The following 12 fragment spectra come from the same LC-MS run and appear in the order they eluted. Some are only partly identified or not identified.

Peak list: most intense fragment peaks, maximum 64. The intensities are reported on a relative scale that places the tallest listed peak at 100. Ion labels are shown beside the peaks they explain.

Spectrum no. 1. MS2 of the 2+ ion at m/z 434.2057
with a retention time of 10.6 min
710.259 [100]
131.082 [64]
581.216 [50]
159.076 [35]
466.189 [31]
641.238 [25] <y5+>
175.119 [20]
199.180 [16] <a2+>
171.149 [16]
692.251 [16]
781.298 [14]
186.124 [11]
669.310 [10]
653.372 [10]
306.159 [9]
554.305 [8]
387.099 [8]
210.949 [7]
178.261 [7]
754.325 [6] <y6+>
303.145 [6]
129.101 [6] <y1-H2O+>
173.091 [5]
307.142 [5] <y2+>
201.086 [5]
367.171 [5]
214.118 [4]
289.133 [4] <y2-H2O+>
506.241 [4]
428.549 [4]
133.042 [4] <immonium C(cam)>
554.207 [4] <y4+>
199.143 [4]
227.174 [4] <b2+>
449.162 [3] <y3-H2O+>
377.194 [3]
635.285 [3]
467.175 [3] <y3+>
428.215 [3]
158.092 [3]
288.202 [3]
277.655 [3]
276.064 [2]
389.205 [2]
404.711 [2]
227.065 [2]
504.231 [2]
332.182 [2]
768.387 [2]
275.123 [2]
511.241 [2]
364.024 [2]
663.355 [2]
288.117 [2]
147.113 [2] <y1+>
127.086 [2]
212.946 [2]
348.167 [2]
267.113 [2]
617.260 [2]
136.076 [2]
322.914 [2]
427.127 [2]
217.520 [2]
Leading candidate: LLSSC[Carbamidomethyl]C[Carbamidomethyl]K 0.60; or ILSSC[Carbamidomethyl]C[Carbamidomethyl]K 0.30

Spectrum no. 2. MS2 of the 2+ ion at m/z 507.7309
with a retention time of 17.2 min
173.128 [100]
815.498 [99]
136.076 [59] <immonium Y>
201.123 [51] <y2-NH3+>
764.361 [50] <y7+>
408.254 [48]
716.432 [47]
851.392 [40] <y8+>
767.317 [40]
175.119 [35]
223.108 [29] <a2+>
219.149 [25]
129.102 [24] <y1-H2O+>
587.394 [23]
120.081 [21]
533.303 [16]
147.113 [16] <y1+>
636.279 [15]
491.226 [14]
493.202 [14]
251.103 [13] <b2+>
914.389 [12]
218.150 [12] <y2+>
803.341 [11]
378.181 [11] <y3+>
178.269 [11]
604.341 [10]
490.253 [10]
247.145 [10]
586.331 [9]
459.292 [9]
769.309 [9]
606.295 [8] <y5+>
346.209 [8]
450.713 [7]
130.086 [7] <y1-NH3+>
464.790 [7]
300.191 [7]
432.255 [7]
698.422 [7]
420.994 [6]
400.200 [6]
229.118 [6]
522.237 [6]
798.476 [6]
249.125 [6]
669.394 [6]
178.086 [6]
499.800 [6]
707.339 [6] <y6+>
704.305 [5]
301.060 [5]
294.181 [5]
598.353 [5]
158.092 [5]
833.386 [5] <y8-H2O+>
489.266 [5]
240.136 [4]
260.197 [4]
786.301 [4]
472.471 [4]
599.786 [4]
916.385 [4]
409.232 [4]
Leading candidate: YSGTLDC[Carbamidomethyl]AK 0.99
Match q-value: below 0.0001
Order taken from the database: L5-D6
Probable co-eluting peptide: SIVEKIQAK, 2+, precursor 508.31. Ions: b3+ 300.191, y3+ 346.209, y4+ 459.292, y6+ 716.432, b7+ 798.476, y7+ 815.498

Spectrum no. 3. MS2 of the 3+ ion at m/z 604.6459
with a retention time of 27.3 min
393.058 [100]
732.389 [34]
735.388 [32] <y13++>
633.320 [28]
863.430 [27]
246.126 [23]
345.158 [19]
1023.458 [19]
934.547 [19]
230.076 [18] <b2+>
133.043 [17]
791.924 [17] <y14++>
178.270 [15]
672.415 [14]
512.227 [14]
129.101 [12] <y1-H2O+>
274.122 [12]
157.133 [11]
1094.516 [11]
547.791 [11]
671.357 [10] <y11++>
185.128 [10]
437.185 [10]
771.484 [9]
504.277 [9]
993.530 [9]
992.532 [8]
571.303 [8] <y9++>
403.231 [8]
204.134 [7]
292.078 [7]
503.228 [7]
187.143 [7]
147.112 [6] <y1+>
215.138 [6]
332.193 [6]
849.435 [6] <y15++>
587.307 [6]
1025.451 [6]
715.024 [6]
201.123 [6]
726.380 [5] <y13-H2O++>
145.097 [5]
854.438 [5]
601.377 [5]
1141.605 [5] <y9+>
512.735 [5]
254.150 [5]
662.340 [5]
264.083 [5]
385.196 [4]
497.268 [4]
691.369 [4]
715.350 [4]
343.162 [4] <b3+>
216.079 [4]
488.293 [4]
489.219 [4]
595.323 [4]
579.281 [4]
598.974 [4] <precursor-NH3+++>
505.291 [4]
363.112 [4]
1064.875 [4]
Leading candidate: NDIGATVHELSRDKEK 0.90
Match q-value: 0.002
Order taken from the database: G4-A5, T6-V7, H8-E15
Probable co-eluting peptide: LAC[Carbamidomethyl]MVETAQGK, 2+, precursor 604.29. Ions: b2+ 185.128, y2+ 204.134, y3+ 332.193, b3+ 345.158, y4+ 403.231, y5+ 504.277, y6+ 633.320, y7+ 732.389, y8+ 863.430, y9+ 1023.458

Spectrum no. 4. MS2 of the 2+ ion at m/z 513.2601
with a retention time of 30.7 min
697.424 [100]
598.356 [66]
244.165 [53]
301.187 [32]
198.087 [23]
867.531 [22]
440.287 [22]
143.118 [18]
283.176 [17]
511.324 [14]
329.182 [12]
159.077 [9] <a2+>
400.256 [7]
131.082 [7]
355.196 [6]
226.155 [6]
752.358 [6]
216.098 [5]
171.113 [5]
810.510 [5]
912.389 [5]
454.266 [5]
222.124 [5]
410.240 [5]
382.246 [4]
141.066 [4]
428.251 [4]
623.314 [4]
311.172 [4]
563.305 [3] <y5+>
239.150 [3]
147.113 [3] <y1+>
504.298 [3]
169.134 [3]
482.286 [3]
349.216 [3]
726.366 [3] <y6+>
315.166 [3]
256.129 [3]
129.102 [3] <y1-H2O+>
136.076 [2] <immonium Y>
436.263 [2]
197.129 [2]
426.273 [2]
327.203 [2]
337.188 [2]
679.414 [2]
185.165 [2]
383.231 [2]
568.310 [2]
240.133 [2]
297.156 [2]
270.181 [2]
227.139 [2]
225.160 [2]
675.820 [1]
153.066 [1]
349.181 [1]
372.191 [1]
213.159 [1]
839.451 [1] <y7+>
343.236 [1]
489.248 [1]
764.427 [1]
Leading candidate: ADLYTVESK 0.90
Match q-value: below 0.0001
Order taken from the database: A1-D2, T5-S8
Probable co-eluting peptide: GTGIVSAPVPK, 2+, precursor 513.30. Ions: b3+ 216.098, y2+ 244.165, b4+ 329.182, y3+ 343.236, b5+ 428.251, y4+ 440.287, y5+ 511.324, y6+ 598.356, y7+ 697.424, y8+ 810.510, y9+ 867.531

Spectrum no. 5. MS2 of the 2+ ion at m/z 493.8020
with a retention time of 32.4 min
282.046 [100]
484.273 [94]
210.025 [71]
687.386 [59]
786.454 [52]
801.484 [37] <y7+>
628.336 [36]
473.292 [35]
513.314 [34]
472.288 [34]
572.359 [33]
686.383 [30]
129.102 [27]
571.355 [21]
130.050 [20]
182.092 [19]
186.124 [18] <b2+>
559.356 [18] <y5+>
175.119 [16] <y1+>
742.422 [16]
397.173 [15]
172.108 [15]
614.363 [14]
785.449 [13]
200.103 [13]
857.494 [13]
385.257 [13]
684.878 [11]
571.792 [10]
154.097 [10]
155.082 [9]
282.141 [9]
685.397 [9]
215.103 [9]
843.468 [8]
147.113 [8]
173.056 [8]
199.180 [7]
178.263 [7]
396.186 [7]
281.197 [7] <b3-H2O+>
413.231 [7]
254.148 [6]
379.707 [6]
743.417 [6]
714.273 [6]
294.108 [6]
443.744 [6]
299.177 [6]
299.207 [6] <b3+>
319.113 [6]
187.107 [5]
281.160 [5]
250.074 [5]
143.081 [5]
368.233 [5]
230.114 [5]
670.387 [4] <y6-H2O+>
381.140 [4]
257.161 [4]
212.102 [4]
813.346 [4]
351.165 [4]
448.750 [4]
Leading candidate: GKLEGLLTR 0.90
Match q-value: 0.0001
Order taken from the database: G1-K2, G5-T8

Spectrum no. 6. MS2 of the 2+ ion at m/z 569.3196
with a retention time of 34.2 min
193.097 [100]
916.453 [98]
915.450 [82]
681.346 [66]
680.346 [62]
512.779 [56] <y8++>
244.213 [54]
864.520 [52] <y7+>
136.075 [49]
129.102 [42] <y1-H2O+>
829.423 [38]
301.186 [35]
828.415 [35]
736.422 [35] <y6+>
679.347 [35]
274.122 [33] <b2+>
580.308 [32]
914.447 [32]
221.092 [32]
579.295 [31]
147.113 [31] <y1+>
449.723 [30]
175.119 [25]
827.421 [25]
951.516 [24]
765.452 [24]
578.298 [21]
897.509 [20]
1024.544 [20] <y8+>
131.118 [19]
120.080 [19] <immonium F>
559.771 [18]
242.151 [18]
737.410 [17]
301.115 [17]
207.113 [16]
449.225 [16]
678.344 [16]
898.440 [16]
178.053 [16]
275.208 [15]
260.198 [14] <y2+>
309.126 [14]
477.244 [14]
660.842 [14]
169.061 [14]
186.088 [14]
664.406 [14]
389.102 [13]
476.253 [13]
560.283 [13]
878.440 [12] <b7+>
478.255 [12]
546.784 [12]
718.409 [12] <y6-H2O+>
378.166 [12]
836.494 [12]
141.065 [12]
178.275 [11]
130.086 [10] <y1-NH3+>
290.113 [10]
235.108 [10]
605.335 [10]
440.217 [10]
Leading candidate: IC[Carbamidomethyl]KFTEVLK 0.99
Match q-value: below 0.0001
Order taken from the database: F4-V7

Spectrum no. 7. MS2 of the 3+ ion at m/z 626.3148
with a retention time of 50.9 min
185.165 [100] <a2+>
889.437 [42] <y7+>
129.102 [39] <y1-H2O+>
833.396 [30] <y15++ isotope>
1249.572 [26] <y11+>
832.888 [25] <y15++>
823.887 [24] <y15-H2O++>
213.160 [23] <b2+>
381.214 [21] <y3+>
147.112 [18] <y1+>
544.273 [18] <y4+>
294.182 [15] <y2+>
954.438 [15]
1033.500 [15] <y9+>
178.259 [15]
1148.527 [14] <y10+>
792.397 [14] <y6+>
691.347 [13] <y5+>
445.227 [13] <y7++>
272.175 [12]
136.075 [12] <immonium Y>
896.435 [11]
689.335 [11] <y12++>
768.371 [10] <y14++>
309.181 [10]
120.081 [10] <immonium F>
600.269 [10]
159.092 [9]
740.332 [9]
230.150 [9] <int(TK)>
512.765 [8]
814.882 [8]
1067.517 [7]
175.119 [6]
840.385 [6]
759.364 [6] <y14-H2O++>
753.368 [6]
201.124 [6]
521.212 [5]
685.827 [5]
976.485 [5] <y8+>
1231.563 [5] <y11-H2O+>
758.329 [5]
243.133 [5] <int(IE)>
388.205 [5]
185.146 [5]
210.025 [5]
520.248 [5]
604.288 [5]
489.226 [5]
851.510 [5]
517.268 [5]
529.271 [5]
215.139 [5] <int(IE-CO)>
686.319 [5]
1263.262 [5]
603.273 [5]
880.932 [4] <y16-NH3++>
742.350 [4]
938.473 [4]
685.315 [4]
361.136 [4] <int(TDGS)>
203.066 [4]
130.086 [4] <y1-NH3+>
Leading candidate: VIEGTKTDGSPTFYSFK 0.99
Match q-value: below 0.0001
Order taken from the database: V1-I2, G4-T5

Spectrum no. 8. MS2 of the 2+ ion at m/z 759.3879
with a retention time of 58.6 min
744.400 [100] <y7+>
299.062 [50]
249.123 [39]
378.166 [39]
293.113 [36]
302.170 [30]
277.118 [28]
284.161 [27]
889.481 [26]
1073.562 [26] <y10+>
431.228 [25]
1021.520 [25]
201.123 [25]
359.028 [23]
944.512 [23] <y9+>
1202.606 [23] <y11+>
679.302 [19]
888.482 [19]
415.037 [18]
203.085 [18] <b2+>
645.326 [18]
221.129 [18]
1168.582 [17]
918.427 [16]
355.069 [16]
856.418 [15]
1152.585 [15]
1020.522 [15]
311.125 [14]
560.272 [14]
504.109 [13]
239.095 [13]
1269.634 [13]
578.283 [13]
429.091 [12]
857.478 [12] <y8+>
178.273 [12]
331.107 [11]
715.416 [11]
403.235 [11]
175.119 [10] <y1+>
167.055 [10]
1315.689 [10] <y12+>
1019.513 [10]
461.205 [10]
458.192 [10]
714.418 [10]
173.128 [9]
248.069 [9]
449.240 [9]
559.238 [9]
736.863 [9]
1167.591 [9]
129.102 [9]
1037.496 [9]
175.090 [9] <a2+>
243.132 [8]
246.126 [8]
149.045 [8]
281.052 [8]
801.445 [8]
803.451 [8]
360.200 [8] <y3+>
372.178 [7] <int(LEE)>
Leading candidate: AMLEESLPSSLGQR 0.90
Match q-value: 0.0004
Order taken from the database: A1-M2, P8-L11, G12-Q13
Probable co-eluting peptide: C[Carbamidomethyl]STFMSSPVTELR, 2+, precursor 757.85. Ions: b2+ 248.069, y6+ 714.418, y7+ 801.445, y8+ 888.482, y9+ 1019.513

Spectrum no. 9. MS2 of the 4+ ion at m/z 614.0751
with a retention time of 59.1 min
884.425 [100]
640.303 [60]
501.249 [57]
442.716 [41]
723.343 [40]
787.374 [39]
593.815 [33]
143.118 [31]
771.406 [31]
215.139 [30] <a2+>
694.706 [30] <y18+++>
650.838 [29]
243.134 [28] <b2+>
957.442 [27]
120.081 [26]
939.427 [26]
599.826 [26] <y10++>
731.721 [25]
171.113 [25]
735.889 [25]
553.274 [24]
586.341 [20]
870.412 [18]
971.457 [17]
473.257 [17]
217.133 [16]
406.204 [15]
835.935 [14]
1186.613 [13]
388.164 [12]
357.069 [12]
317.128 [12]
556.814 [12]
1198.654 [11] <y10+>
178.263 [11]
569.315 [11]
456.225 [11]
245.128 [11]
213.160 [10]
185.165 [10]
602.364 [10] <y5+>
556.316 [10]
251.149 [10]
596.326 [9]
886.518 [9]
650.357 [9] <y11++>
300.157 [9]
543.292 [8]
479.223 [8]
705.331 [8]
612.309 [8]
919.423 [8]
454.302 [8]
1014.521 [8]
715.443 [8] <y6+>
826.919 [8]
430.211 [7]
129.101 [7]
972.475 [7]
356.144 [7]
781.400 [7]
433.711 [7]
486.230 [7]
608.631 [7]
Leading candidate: LEEPEESKVLTPEEQLADKLR 0.90
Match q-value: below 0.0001
Order taken from the database: L1-E2, P4-L10, P12-Q15, A17-R21
Probable co-eluting peptide: LHTQDQFSPFSFSSGR, 3+, precursor 614.29. Ions: b2+ 251.149, y4+ 406.204, y5+ 553.274, y6+ 640.303, b6+ 723.343, y7+ 787.374, b7+ 870.412, y8+ 884.425, b8+ 957.442, y9+ 971.457

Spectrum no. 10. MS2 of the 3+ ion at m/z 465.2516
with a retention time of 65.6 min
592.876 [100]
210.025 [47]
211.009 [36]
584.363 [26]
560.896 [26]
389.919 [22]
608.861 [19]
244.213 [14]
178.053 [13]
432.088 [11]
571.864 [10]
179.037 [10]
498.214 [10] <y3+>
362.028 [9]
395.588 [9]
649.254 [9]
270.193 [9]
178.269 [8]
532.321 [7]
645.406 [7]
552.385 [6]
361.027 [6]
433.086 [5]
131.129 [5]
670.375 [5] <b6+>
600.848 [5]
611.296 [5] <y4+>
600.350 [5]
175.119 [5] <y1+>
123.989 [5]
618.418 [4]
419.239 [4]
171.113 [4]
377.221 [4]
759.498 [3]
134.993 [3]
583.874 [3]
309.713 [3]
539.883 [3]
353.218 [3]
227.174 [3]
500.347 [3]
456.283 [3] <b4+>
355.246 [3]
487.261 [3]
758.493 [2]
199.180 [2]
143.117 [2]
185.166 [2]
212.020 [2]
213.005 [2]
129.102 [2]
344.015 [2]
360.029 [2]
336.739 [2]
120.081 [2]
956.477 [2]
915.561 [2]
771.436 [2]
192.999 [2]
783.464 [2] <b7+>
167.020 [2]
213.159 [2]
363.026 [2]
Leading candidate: KDVIVDLLC[Carbamidomethyl]YR 0.90
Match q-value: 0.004
Order taken from the database: K1-I4, V5-D6, C9-Y10

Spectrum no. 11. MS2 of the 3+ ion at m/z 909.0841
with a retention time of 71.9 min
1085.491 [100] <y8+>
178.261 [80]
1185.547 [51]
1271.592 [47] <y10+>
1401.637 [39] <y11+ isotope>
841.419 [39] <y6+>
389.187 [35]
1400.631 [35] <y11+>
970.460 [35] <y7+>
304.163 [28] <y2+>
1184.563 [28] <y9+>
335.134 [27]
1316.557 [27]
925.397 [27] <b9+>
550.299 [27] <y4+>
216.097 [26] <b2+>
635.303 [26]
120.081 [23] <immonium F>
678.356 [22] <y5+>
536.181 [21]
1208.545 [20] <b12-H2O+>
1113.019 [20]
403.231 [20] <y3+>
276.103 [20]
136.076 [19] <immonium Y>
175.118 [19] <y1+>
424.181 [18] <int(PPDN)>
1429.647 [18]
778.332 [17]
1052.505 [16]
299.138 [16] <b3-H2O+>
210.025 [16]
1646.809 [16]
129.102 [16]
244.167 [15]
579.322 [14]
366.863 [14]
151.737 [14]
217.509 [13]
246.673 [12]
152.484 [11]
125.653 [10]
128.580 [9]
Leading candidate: SQTQGPPDNPGFVESVDEYQFVER 0.99
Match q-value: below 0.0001
Order taken from the database: S1-Q2, T3-N9, P10-V13

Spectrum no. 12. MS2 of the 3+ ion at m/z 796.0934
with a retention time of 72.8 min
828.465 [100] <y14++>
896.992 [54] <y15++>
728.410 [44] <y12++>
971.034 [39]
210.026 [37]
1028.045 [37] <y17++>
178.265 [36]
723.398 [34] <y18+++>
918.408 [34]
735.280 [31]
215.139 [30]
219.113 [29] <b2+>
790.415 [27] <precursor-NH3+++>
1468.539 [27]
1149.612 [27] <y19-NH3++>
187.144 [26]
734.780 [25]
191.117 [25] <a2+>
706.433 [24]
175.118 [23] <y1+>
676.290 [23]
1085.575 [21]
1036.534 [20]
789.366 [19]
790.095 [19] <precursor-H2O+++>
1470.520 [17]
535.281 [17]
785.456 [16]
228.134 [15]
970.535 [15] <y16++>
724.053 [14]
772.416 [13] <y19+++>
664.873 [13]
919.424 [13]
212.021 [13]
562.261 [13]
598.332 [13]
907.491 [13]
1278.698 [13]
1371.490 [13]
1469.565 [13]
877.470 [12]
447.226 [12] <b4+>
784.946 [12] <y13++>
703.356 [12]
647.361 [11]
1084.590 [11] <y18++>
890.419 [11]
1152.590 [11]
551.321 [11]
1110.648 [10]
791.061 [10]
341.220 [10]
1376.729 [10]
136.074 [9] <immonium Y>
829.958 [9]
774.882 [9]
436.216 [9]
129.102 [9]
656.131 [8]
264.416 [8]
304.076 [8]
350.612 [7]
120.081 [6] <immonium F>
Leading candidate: AFLDFHSLPYQVVEVNPVRR 0.90
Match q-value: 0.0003
Order taken from the database: P9-R19

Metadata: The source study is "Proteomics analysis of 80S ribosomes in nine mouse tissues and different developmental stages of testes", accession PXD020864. Sampled organism(s): Mus musculus. The sample: material: kidney; time: adult; extract: 80S ribosome (monosome) proteins. The digesting enzyme was trypsin. The peptide ions were fragmented by HCD; the mass spectrometer was Orbitrap Fusion Lumos.